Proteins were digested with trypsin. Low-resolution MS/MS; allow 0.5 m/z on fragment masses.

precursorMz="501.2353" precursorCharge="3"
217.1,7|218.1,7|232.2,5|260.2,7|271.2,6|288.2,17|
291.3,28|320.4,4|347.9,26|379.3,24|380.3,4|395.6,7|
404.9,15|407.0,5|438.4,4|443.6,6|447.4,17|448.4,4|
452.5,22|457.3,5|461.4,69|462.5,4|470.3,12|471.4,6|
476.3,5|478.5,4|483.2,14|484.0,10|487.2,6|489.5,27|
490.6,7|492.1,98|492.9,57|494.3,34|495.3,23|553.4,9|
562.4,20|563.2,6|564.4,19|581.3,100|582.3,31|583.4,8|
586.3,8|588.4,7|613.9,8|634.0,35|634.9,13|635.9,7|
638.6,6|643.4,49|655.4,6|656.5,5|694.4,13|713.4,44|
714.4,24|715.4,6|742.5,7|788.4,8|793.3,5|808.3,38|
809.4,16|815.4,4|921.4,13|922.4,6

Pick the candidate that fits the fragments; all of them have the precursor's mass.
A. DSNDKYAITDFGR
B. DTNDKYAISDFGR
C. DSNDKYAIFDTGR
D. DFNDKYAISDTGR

Option: B; peptide: DTNDKYAISDFGR.

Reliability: confident, 99%
Assigned peaks: 581.3 = y5, 461.4 = b8++, 643.4 = y11++, 808.3 = b7, 494.3 = y4, 582.3 = y5 13C, 291.3 = y5++, 347.9 = y6++, 379.3 = y3, 452.5 = b8-H2O++, 562.4 = b10++, 809.4 = b7 13C, 404.9 = b7++, 921.4 = b8, 694.4 = y6, 553.4 = b10-H2O++, 586.3 = y10++, 217.1 = b2, 922.4 = b8 13C, 476.3 = y4-H2O, 232.2 = y2, 380.3 = y3 13C